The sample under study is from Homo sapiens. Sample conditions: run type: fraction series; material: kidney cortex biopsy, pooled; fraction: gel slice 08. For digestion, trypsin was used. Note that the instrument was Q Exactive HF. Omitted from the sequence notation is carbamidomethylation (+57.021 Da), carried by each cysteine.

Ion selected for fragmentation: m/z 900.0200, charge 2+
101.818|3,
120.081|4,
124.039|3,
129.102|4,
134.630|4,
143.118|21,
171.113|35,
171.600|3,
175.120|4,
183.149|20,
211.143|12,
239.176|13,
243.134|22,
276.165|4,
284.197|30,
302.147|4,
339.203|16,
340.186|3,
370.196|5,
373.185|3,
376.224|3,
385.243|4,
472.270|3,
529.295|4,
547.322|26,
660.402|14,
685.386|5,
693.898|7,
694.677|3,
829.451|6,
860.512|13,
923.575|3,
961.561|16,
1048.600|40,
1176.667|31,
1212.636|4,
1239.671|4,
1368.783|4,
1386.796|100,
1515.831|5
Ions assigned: 143.118 [a2]; 171.113 [b2]; 175.120 [y1]; 183.149 [internal PI-28]; 211.143 [internal PI]; 243.134 [internal LE]; 276.165 [y2]; 284.197 [b3]; 339.203 [internal PIQ]; 340.186 [internal LEP]; 385.243 [internal LIGT]; 547.322 [y5]; 660.402 [y6]; 685.386 [y13-17^2]; 693.898 [y13^2]; 860.512 [y8]; 961.561 [y9]; 1048.600 [y10]; 1176.667 [y11]; 1368.783 [y13-18]; 1386.796 [y13]; 1515.831 [y14]
Peptide matches:
- AVLEPIQSTSLIGTLTR: firm, 99%
Modified residues: none; Chemical formula: C79H139N21O26; Precursor mass error: +3.0 ppm; Bond coverage: 11 of 16; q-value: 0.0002